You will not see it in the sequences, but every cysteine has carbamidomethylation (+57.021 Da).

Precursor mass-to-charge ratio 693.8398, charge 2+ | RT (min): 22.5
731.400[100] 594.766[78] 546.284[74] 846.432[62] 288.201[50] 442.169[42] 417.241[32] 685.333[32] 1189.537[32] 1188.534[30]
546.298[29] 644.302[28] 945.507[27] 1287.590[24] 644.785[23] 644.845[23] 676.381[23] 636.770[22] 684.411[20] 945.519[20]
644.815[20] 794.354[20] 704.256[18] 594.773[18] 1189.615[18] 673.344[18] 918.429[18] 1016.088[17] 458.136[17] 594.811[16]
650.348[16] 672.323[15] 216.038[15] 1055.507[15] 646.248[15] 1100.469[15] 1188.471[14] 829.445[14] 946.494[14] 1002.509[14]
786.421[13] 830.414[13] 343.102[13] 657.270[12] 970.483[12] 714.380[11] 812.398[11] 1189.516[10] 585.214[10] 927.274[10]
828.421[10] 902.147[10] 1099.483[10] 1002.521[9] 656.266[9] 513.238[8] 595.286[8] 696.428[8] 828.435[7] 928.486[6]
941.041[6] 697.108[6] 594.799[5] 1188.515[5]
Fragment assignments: y(2) (288.201), internal-VY(+79.97) (343.102), y(3) (417.241), b(3) (442.169), y(4) (546.284), y(9)^2 (594.766), y(10)^2 (644.302), precursor-H3PO4^2 (644.845), b(5) (656.266), precursor-NH3^2 (685.333), y(6)-NH3 (714.380), y(6) (731.400), y(7)-H2O (828.421), y(7) (846.432), y(8)-NH3 (928.486), y(8) (945.507), b(9) (1099.483), y(9) (1188.534), y(9) 13C (1189.537), y(10) (1287.590)
Suggested sequence: VVY(+79.97)VDGKEEIR
Confidence: 99%
Modified residues: phosphorylation on Y3; Bonds covered: 8 of 10; Species: Homo sapiens; Observed mass: 1385.665 Da

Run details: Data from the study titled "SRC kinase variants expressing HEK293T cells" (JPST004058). Source organism: Homo sapiens. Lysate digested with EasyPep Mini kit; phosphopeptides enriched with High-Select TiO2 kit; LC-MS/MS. The peptides result from digestion with trypsin.